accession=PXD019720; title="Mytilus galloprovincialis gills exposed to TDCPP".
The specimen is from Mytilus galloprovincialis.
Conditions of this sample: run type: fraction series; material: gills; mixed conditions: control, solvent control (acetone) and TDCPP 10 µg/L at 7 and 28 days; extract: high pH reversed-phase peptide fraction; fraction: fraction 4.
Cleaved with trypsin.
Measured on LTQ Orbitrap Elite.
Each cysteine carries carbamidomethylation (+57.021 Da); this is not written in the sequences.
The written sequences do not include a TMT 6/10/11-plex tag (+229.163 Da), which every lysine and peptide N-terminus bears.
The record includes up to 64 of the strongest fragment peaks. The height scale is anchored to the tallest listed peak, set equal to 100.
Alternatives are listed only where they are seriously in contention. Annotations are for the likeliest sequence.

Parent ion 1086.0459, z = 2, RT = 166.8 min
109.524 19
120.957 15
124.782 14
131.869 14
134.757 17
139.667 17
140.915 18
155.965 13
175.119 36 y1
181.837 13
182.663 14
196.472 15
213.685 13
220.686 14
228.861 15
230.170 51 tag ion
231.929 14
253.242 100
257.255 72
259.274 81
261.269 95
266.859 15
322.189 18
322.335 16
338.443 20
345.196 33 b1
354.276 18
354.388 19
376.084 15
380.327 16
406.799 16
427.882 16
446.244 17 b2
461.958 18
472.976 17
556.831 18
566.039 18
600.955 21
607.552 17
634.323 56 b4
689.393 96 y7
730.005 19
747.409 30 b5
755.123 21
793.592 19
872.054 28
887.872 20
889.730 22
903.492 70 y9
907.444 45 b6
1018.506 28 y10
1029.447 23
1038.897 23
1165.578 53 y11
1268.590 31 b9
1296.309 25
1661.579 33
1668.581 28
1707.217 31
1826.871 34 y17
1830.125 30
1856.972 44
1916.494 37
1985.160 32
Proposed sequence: DTSTICVFDVDGTLTAAR - very high, 99%
Precursor error: -0.3 ppm
Bond coverage: 10 of 17
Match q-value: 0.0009
From protein: Phosphomannomutase (MGAL_10B014054, A0A8B6DHY4)
Protein positions: 7-24
Taxon: Mytilus galloprovincialis
Observed mass: 2170.077 Da
Order not shown by the fragments: S3-T4, V10-D11, G12-A17